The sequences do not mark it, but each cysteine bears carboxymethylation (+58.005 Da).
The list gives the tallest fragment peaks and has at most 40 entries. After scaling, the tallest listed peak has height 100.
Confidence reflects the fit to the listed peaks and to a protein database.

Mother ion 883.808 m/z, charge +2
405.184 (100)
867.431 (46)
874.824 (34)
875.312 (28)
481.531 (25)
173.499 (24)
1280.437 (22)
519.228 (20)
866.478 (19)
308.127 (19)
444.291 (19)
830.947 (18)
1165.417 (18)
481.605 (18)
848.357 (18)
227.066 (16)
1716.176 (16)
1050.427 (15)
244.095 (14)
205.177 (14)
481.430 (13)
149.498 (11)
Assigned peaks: y3 405.184, precursor-17^2+ 875.312, y10 1280.437, y4 519.228, y2 308.127, y9 1165.417, b2-17 227.066, b2 244.095
Matches:
- QDENDDDDDWNPCK [fairly confident]
Molecular formula: C69H95N19O34S
Matched intensity: 45%
Bond coverage: 6 of 13
Protein match: Importin subunit beta-1 (Kpnb1, P70168)
Position in protein: 333-346
Organism: Mus musculus

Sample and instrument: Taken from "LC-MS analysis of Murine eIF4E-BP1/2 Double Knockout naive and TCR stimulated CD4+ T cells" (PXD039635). The sample is from Mus musculus. Proteomes of naive CD4+ T cells from eIF4E-BP1/2 double knockout and wild type mice are compared before and after 48 h TCR stimulation. The design tests the effect of loss of the eIF4E-binding proteins and of T cell stimulation. Recorded for this sample: material: CD4+ T cells. The protease here was trypsin. Tandem mass spectra were obtained on Orbitrap Fusion.